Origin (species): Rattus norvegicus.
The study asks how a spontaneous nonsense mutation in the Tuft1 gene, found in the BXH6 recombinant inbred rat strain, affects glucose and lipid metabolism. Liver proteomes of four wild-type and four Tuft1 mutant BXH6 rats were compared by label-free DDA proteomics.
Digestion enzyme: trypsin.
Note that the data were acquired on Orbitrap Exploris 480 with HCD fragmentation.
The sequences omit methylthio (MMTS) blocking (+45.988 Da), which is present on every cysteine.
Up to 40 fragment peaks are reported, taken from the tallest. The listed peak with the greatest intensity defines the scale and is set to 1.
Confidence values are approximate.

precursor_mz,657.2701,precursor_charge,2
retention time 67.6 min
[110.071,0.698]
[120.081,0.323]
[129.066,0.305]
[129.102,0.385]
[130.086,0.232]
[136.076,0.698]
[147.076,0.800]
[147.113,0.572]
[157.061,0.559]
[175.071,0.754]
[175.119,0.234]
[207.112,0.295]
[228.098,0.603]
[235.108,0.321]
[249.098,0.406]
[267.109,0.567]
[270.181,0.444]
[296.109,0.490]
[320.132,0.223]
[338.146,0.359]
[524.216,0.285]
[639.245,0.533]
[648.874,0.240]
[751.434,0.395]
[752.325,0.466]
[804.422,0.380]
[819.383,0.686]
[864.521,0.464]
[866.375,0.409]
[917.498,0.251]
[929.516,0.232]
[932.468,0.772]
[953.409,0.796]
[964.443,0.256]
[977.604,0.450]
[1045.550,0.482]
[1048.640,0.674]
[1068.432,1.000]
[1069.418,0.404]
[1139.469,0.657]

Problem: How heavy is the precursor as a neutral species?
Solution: With 1.00728 as the proton mass, (m/z − 1.00728) × 2 = 1312.526 Da.

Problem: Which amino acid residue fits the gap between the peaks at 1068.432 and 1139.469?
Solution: The spacing comes out at 71.037. That corresponds to alanine (A), residue mass 71.037.

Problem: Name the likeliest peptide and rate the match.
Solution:
1. SSADSNLDDICK: 99%

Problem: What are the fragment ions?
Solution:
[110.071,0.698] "?"
[120.081,0.323] "?"
[129.066,0.305] "?"
[129.102,0.385] "y1-H2O"
[130.086,0.232] "y1-NH3"
[136.076,0.698] "?"
[147.076,0.800] "a2"
[147.113,0.572] "y1"
[157.061,0.559] "b2-H2O"
[175.071,0.754] "b2"
[175.119,0.234] "?"
[207.112,0.295] "?"
[228.098,0.603] "b3-H2O"
[235.108,0.321] "?"
[249.098,0.406] "?"
[267.109,0.567] "?"
[270.181,0.444] "?"
[296.109,0.490] "y2"
[320.132,0.223] "?"
[338.146,0.359] "?"
[524.216,0.285] "y4"
[639.245,0.533] "y5"
[648.874,0.240] "?"
[751.434,0.395] "?"
[752.325,0.466] "y6"
[804.422,0.380] "?"
[819.383,0.686] "?"
[864.521,0.464] "?"
[866.375,0.409] "y7"
[917.498,0.251] "?"
[929.516,0.232] "?"
[932.468,0.772] "?"
[953.409,0.796] "y8"
[964.443,0.256] "?"
[977.604,0.450] "?"
[1045.550,0.482] "?"
[1048.640,0.674] "?"
[1068.432,1.000] "y9"
[1069.418,0.404] "?"
[1139.469,0.657] "y10"
Probably mixed in: EHALLAYTLGVK, charge 2, m/z 657.87; its peaks: b2 at 267.11 | b3 at 338.15 | y7 at 751.43 | y8 at 864.52 | y9 at 977.60 | y10 at 1048.64